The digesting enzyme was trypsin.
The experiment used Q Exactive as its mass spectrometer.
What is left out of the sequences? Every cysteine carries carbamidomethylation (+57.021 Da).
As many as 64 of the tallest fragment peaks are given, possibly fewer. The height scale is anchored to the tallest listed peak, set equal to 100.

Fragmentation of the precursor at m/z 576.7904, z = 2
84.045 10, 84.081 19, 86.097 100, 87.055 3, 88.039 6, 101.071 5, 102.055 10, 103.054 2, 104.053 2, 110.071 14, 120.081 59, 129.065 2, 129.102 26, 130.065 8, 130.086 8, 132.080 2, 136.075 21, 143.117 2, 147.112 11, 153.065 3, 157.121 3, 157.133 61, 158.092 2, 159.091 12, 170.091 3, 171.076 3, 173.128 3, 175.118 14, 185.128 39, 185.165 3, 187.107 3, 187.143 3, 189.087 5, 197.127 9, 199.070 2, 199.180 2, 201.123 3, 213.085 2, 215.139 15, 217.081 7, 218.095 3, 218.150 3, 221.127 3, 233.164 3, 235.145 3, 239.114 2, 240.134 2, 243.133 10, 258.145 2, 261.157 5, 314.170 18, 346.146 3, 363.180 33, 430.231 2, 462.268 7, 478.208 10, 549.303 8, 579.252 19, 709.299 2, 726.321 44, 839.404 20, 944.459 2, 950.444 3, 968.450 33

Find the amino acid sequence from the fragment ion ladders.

Neutral precursor mass: 1151.566 Da, from m/z 576.7904 at charge 2+.

We read the y series from the C-terminus, starting from water plus a proton (19.018):
y1 175.118: +156.100 = R
y3 363.180: +188.062 = a gap that may be G + M, or S + T (this step gives no order)
y4 478.208: +115.028 = D
y5 579.252: +101.044 = T
y6 726.321: +147.069 = F
y7 839.404: +113.083 = L/I
y8 968.450: +129.046 = E
From the last y ion to the whole peptide (MH+): 184.12 = a gap that may be A + L/I (this step gives no order)

Series: b; read from: N-terminus; start: a proton (1.007):
b2 185.128: +184.121 = a gap that may be A + L/I (this step gives no order)
b3 314.170: +129.042 = E

Partial sequence: [184.121 Da]ELFTD[188.062 Da]R. L = Leu or Ile.

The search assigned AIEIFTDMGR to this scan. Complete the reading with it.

AI accounts for the 184.121 gap (calc. 184.121).
MG accounts for the 188.062 gap (calc. 188.062).
Its calculated mass is 1151.564 Da, and the precursor gives 1151.566.

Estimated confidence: 99%
Peak labels: 84.045 imm E-H2O; 86.097 imm L/I; 88.039 imm D; 102.055 imm E; 104.053 imm M; 120.081 imm F; 157.133 a2; 158.092 y1-NH3; 175.118 y1; 185.128 b2; 189.087 int. TD-CO; 199.070 int. TD-H2O; 215.139 int. IE-CO; 217.081 int. TD; 233.164 int. IF-CO; 243.133 int. IE; 261.157 int. IF; 314.170 b3; 363.180 y3; 478.208 y4; 579.252 y5; 709.299 y6-NH3; 726.321 y6; 839.404 y7; 950.444 y8-H2O; 968.450 y8